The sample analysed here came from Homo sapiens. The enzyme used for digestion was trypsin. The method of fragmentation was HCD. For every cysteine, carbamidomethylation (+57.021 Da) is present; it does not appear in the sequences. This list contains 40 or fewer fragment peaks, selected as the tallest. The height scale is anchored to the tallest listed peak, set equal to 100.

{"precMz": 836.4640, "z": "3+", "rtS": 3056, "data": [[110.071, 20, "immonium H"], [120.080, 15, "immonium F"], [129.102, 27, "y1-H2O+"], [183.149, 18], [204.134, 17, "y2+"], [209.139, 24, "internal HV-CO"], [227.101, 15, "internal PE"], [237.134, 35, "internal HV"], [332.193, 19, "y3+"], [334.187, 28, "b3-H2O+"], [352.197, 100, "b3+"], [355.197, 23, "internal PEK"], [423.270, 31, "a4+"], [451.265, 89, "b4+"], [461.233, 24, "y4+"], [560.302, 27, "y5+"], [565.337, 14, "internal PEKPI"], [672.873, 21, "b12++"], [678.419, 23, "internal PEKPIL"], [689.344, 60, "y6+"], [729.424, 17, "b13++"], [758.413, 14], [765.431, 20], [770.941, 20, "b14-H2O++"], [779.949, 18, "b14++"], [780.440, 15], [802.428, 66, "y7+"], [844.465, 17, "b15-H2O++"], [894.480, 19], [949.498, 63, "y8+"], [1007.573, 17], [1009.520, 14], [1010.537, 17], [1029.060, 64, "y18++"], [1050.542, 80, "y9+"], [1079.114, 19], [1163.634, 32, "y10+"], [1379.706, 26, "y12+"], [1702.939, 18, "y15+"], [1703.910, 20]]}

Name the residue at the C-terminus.
Lysine, i.e. K.

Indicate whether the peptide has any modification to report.
Negative.

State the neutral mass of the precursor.
Neutral mass = 3 × (m/z − 1.00728) = 2506.370 Da.

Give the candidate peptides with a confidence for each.
ITHVPEKPILSELTFLEVEQGK
Est. probability: 99%

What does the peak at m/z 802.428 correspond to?
The ion observed at m/z 802.428 is y7+. It represents the last 7 residues (LEVEQGK), charge 1+.